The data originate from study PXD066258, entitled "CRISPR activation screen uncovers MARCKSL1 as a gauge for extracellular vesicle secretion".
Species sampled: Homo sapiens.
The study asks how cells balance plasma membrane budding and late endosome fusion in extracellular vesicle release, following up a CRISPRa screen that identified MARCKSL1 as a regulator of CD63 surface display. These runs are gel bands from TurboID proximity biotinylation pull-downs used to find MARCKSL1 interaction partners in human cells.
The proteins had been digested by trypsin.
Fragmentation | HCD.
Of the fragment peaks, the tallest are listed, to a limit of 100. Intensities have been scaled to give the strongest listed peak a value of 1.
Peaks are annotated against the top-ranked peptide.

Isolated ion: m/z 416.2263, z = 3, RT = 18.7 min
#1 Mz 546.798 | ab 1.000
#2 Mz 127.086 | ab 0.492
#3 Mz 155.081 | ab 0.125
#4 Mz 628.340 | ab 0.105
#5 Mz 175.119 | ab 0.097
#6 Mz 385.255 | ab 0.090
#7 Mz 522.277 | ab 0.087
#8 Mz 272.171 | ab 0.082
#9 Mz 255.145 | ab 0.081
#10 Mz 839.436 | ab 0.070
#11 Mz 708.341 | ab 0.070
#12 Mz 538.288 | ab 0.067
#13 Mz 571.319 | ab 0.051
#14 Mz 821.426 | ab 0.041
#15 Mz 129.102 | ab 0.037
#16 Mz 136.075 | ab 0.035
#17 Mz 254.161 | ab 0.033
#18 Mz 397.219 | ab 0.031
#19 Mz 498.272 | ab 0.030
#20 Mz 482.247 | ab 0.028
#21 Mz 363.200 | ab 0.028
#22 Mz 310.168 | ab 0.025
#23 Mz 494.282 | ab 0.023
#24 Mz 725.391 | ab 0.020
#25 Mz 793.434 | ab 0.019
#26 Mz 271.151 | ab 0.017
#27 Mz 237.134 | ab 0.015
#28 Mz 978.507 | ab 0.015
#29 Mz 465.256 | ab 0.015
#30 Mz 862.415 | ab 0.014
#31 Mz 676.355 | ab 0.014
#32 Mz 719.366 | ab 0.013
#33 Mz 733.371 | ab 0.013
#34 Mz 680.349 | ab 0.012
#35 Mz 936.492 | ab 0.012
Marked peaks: 175.119 (y1), 272.171 (y2), 385.255 (y3), 571.319 (y5), 628.340 (y6), 725.391 (y7), 363.200 (y7^2), 839.436 (y9), 498.272 (y10^2), 546.798 (y11^2), 397.219 (y12^3), 155.081 (b2), 465.256 (b5), 522.277 (b6), 310.168 (b7^2), 676.355 (b8), 733.371 (b9), 862.415 (b10), 254.161 (y2-18), 255.145 (y2-17), 821.426 (y9-18), 978.507 (y10-17), 538.288 (y11-17^2), 127.086 (a2), 494.282 (a6), 271.151 (int RGG)
Rank 1: GPPRGGPGGELPR
Estimated confidence: near certain
Monoisotopic mass: 1245.6578 Da
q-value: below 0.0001
Precursor neutral mass: 1245.657 Da